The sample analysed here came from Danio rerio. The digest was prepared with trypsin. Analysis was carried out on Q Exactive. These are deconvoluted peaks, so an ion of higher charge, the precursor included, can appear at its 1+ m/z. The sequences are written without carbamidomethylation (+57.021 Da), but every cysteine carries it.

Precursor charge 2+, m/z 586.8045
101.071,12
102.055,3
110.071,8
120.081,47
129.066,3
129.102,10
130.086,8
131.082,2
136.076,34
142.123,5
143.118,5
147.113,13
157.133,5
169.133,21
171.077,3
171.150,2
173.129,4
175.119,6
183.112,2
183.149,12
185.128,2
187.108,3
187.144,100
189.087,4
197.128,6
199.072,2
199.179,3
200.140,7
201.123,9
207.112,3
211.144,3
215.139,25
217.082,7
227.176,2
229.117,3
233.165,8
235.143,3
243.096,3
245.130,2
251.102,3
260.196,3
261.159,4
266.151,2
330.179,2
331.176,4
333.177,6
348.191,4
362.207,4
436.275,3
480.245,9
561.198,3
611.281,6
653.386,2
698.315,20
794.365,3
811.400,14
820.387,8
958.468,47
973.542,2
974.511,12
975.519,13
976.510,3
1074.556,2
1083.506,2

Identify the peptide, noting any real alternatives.
TIFLSMFGEK
Probability correct: 0.99

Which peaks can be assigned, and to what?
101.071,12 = ?
102.055,3 = immonium E
110.071,8 = ?
120.081,47 = immonium F
129.066,3 = ?
129.102,10 = y1-H2O+
130.086,8 = y1-NH3+
131.082,2 = ?
136.076,34 = ?
142.123,5 = ?
143.118,5 = ?
147.113,13 = y1+
157.133,5 = ?
169.133,21 = ?
171.077,3 = ?
171.150,2 = ?
173.129,4 = int(LS-CO)
175.119,6 = ?
183.112,2 = int(LS-H2O)
183.149,12 = ?
185.128,2 = ?
187.108,3 = ?
187.144,100 = a2+
189.087,4 = ?
197.128,6 = b2-H2O+
199.072,2 = ?
199.179,3 = ?
200.140,7 = ?
201.123,9 = int(LS)
207.112,3 = ?
211.144,3 = ?
215.139,25 = b2+
217.082,7 = ?
227.176,2 = ?
229.117,3 = ?
233.165,8 = int(IF-CO)
235.143,3 = ?
243.096,3 = ?
245.130,2 = ?
251.102,3 = ?
260.196,3 = ?
261.159,4 = int(IF)
266.151,2 = ?
330.179,2 = int(FLS-H2O)
331.176,4 = ?
333.177,6 = y3+
348.191,4 = int(FLS)
362.207,4 = b3+
436.275,3 = ?
480.245,9 = y4+
561.198,3 = ?
611.281,6 = y5+
653.386,2 = ?
698.315,20 = y6+
794.365,3 = y7-NH3+
811.400,14 = y7+
820.387,8 = ?
958.468,47 = y8+
973.542,2 = ?
974.511,12 = ?
975.519,13 = ?
976.510,3 = ?
1074.556,2 = ?
1083.506,2 = ?

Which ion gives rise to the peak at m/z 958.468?
What appears at m/z 958.468 is y8+, namely the last 8 residues (FLSMFGEK), charge 1+.